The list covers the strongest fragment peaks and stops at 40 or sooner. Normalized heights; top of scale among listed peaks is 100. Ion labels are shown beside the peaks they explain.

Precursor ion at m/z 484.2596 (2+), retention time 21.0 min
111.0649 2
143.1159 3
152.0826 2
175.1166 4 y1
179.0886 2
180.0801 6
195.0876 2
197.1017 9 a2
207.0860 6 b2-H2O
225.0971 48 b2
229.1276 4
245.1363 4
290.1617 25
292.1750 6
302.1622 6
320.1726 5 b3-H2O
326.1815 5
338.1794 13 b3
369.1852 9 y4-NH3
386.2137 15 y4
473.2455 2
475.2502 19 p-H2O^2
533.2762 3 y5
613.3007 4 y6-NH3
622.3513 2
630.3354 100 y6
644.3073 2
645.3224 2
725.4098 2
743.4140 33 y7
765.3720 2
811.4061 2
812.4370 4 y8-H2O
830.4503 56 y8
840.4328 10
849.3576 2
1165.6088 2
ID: HSLPFPGGR
How sure: high, 99%
Elemental formula: C44H66N14O11
Theoretical neutral mass: 966.5035 Da
Precursor error: +1.1 ppm
Bonds covered: 6 of 8
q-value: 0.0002
Source protein: Legumin J-like (LOC101501269, A0A1S2XVG1)
Protein's organism: Cicer arietinum
Neutral mass: 966.505 Da

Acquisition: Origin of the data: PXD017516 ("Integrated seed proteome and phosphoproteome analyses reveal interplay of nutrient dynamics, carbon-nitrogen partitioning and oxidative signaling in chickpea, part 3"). Species: Cicer arietinum. The sample: material: seed; extract: TiO2 phosphopeptide enrichment. The digestion used trypsin. Recorded on TripleTOF 6600.